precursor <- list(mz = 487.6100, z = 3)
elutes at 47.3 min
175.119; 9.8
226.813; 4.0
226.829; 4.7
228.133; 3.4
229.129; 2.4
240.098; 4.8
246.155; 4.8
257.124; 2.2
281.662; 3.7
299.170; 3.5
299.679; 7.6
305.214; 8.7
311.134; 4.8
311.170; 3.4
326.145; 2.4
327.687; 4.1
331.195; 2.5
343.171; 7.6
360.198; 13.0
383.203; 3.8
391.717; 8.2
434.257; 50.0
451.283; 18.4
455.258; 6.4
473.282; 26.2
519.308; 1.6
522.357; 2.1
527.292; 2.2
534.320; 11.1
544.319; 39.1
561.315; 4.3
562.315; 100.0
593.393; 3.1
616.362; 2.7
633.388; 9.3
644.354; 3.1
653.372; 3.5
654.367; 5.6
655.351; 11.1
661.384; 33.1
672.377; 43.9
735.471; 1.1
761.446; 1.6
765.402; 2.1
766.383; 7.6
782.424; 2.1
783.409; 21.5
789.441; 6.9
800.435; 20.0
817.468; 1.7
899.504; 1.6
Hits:
1) [TMTpro]-EQVQQALNAR [0.99]
PTMs: a TMTpro tag on the N-terminus
Chemical formula: C55[13C]7H106N18[15N]2O20
Calculated mass: 1459.8068 Da
Precursor error: +1.0 ppm
Bond coverage: 9 of 9
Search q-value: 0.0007
Measured neutral mass: 1459.808 Da
Order not fixed by the main ion series: none
Explained peaks: y1 at 175.119, int(QV) at 228.133, y2-NH3 at 229.129, y2 at 246.155, int(QQ) at 257.124, int(ALN) at 299.170, tag ion at 305.214, y3-NH3 at 343.171, y3 at 360.198, b1 at 434.257, y4 at 473.282, y5-NH3 at 527.292, a2 at 534.320, y5 at 544.319, b2 at 562.315, a3 at 633.388, b3-NH3 at 644.354, y6-NH3 at 655.351, b3 at 661.384, y6 at 672.377, a4 at 761.446, y7-NH3 at 783.409, b4 at 789.441, y7 at 800.435, y8 at 899.504

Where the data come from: The proteins were cleaved with trypsin. Instrument of acquisition: Orbitrap Fusion Lumos.